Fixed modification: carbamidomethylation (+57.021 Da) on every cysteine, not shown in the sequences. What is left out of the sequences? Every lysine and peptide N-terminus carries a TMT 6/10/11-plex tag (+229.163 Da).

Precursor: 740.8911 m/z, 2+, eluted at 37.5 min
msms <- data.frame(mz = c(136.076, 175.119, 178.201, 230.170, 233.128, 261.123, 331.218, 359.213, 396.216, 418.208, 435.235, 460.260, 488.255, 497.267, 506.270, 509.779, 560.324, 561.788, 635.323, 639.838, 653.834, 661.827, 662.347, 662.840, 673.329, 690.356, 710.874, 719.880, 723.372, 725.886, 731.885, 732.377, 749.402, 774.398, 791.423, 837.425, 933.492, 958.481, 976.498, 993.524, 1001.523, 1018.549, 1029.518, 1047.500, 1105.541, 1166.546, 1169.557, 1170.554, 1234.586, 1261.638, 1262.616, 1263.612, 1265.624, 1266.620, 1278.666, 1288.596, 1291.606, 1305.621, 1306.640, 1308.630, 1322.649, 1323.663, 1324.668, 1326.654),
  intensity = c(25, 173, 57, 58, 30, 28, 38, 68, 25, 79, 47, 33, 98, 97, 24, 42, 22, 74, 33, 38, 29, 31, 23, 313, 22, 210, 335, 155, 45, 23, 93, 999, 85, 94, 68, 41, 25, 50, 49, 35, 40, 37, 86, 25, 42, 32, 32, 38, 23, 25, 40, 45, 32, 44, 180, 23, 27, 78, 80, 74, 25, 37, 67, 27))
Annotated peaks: y1 = 175.12, y3 = 435.24, y4 = 506.27, y6 = 690.36, y8 = 993.52, y8++ = 497.27, y9++ = 561.79, b1 = 359.21, b2 = 488.26, b3 = 635.32, b4 = 791.42, b9++ = 653.83, y3-NH3 = 418.21, y6-NH3 = 673.33, y8-NH3 = 976.50, y9-NH3 = 1105.54, b4-NH3 = 774.40, b6-NH3 = 958.48, b7-NH3 = 1029.52, a1 = 331.22, a2 = 460.26, prec-H2O++ = 731.89, prec-NH3++ = 732.38, int(PY-CO) = 233.13, int(PY) = 261.12, immonium Y = 136.08, cleaved tag = 230.17
Matches:
  EEFRPSAPYR (confidence 0.99)
Calculated mass: 1479.7673 Da; Precursor mass error: +0.2 ppm; Matched intensity: 54%; Cleavages seen: 7 of 9; Precursor neutral mass: 1479.768 Da; Order not shown by the fragments: P5-S6, P8-Y9

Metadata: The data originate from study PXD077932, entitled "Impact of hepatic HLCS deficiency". The analysed material came from Mus musculus. The sample: run type: fraction series; material: liver; genotype: Hlcs floxed; time: 24 h fasted; tmt mix: eGFP-injected control and iCre-injected Hlcs liver knockout; fraction: 21. Cleaved with trypsin. Instrument and fragmentation method: Orbitrap Fusion Lumos, HCD.